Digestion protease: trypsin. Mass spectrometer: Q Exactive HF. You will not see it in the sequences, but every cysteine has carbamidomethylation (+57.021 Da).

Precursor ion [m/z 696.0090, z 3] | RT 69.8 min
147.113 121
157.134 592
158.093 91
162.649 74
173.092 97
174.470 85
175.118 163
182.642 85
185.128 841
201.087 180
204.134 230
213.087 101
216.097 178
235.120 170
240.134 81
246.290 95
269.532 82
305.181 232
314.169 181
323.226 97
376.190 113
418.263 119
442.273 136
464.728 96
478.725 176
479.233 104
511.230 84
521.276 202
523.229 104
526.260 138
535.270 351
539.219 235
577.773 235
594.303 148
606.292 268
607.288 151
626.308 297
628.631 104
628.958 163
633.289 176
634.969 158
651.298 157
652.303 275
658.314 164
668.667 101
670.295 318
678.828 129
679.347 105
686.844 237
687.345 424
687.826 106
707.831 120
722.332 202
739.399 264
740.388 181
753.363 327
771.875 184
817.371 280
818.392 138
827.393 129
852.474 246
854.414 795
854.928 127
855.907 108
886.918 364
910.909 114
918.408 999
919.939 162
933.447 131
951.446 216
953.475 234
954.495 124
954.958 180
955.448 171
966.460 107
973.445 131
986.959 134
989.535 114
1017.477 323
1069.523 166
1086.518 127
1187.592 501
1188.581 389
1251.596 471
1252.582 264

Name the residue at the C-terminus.
Arginine, i.e. R.

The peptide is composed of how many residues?
Residues: 18.

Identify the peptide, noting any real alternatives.
IAETEKYPHVTFFM[Oxidation]SGGR
Probability: 0.99

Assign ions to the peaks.
- y1, 175.118
- y4, 376.190
- y5, 523.229
- y6, 670.295
- y7, 817.371
- y8, 918.408
- y9, 1017.477
- y10 2+, 577.773
- y11, 1251.596
- y11 2+, 626.308
- y12 2+, 707.831
- y13 2+, 771.875
- y15 2+, 886.918
- y16 2+, 951.446
- y17 2+, 986.959
- y17 3+, 658.314
- b2, 185.128
- b3, 314.169
- b9, 1069.523
- b9 2+, 535.270
- b14 2+, 855.907
- y1-NH3, 158.093
- y7-CH4SO, 753.363
- y8-CH4SO, 854.414
- y9-CH4SO, 953.475
- y11-CH4SO, 1187.592
- y11-CH4SO 2+, 594.303
- y14-H2O 2+, 827.393
- y15-CH4SO 2+, 854.928
- y17-CH4SO 2+, 954.958
- b7-NH3, 818.392
- a2, 157.134